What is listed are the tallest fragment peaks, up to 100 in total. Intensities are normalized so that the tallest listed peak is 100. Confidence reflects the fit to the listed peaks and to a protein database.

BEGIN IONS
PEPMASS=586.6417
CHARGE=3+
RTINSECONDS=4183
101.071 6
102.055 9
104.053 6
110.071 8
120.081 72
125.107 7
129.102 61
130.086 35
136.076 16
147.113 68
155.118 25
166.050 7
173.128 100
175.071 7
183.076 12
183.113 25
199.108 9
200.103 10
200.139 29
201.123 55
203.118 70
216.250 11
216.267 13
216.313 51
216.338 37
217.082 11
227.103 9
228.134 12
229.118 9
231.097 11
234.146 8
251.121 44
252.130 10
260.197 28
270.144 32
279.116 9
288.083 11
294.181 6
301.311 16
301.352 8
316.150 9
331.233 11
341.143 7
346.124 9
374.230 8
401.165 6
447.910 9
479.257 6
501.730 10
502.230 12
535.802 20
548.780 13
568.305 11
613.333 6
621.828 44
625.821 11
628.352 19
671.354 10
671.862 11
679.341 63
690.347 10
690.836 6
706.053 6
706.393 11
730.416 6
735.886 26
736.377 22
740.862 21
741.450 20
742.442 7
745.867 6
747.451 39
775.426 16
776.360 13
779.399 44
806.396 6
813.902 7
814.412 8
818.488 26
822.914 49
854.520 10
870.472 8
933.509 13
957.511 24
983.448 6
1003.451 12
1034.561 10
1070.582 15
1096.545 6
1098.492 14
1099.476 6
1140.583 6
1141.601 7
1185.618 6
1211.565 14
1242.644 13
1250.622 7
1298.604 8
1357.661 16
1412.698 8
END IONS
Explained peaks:
129.102 → y1-H2O
130.086 → y1-NH3
136.076 → immonium Y
147.113 → y1
173.128 → a2
175.071 → int. SS
183.113 → b2-H2O
201.123 → b2
229.118 → int. LD
260.197 → y2
270.144 → b3-H2O
288.083 → int. DGD
316.150 → int. SLD
331.233 → y3
401.165 → int. LDGD
479.257 → y8 2+
535.802 → y9 2+
621.828 → y11 2+
679.341 → y12 2+
735.886 → y13 2+
740.862 → b14-H2O 2+
779.399 → y14 2+
806.396 → b15 2+
813.902 → y15-H2O 2+
814.412 → y15-NH3 2+
822.914 → y15 2+
870.472 → y7
957.511 → y8
1070.582 → y9
1185.618 → y10
1242.644 → y11
1357.661 → y12
Proposed peptide: LSSLDGDLSGRYYALK (99%)
Modified residues: none | Chemical formula: C78H124N20O26 | Theoretical neutral mass: 1756.8996 Da | Error: +2.1 ppm | Share of listed intensity explained: 46% | Backbone bonds with an ion: 12 of 15 | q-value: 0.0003 | Protein match: Creatine kinase B-type (Ckb, Q04447) | Protein's organism: Mus musculus | Precursor neutral mass: 1756.903 Da | Residues the ladder does not order: G10-Y13

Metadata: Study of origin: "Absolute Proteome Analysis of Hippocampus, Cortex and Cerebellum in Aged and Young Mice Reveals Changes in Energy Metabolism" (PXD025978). Biological source: Mus musculus. Digest: trypsin. Data were collected with HCD fragmentation on Q Exactive HF.